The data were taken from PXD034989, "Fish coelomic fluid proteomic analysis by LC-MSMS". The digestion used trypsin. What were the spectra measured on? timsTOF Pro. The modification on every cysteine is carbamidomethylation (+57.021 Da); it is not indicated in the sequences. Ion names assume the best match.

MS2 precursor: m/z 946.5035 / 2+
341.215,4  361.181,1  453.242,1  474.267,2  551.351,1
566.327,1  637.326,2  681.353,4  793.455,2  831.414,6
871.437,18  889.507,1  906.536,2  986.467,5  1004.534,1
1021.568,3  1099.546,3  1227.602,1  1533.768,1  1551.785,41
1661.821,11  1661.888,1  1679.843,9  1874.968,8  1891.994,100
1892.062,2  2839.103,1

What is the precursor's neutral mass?
1890.992 Da, i.e. (m/z − 1.00728) × 2.

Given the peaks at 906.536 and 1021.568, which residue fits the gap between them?
Difference 115.032, in line with aspartate (D) (residue mass 115.027).

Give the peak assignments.
361.181 = y3, 474.267 = y4, 637.326 = y5, 871.437 = y7, 986.467 = y8, 1099.546 = y9, 1227.602 = y10, 1551.785 = y13, 1679.843 = y14, 341.215 = b3, 551.351 = b5, 793.455 = b7, 906.536 = b8, 1021.568 = b9, 1533.768 = y13-H2O, 1661.821 = y14-H2O, 831.414 = y14-H2O++, 889.507 = b8-NH3, 1004.534 = b9-NH3, 1891.994 = p, 453.242 = int QPLN, 566.327 = int PLNQL, 681.353 = int PLNQLD

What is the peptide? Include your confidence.
LVQPLNQLDPHYLEGR [very strong]

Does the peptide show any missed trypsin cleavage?
It has none.

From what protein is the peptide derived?
Apolipoprotein M (A0A8D0AUR3, Sander lucioperca), residues 26 to 41.

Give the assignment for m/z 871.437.
At m/z 871.437: y7, corresponding to the last 7 residues (PHYLEGR), charge 1+.

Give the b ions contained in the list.
b3, b5, b7, b8 and b9.